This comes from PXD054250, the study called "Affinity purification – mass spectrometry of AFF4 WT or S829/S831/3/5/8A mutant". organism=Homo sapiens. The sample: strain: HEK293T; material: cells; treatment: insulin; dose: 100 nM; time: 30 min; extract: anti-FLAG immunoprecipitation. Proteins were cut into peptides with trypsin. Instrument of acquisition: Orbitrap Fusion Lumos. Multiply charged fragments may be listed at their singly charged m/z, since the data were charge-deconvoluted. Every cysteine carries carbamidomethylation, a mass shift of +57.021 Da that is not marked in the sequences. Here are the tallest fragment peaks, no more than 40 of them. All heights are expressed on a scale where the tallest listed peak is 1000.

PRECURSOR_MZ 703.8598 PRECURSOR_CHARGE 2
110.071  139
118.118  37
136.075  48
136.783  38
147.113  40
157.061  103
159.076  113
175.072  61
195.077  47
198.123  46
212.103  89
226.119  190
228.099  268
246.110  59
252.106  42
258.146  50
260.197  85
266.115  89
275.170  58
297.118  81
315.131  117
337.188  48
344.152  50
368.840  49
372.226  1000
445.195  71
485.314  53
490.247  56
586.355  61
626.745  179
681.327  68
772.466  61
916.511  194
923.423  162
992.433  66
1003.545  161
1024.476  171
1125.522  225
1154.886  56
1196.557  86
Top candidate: SSASASGSSVTIPQK
Match probability: 99%
Calculated monoisotopic mass: 1405.7049 Da
Precursor error: +0.1 ppm
Explained intensity: 57%
Cleavages seen: 10 of 14
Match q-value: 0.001
Protein's organism: Homo sapiens
Peptide ends: one end was not made by the enzyme
Residues the ladder does not order: S4-A5, G7-S8, S9-V10
Fragment matches: y3 = 372.226, b3-H2O = 228.099, y9 = 916.511, int. PQ = 226.119, y10 = 1003.545, b4-H2O = 315.131, int. SA = 159.076, b2-H2O = 157.061, b2 = 175.072, y7 = 772.466, y5 = 586.355, b3 = 246.110, y2 = 275.170, y4 = 485.314, y2-NH3 = 258.146, int. PQ-CO = 198.123, y1 = 147.113